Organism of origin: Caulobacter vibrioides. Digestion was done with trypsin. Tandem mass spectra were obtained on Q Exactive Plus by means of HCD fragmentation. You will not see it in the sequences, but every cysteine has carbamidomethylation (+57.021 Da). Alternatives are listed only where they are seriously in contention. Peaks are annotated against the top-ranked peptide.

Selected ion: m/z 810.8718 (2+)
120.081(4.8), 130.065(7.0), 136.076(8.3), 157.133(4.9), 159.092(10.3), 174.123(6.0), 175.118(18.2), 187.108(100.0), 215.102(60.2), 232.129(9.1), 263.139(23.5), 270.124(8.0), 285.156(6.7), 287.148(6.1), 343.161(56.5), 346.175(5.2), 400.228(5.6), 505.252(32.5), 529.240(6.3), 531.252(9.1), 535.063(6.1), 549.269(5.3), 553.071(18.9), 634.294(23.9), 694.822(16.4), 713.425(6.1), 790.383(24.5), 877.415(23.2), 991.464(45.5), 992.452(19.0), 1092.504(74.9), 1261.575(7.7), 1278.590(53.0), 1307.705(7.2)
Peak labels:
175.118	y1
505.252	y4
634.294	y5
790.383	y7
877.415	y8
991.464	y9
1092.504	y10
1278.590	y11
215.102	b2
343.161	b3
529.240	b4
694.822	y12-H2O++
187.108	a2
159.092	immonium W
Best match: DVQWTNSGVEGSWR (0.99)
Mods: none | Elemental formula: C70H101N21O24 | Explained intensity: 76% | Protein match: Leucine--tRNA ligase (leuS, B8GW27) | Organism: Caulobacter vibrioides | Precursor neutral mass: 1619.729 Da | Order not fixed by the main ion series: D1-V2, G8-V9, G11-W13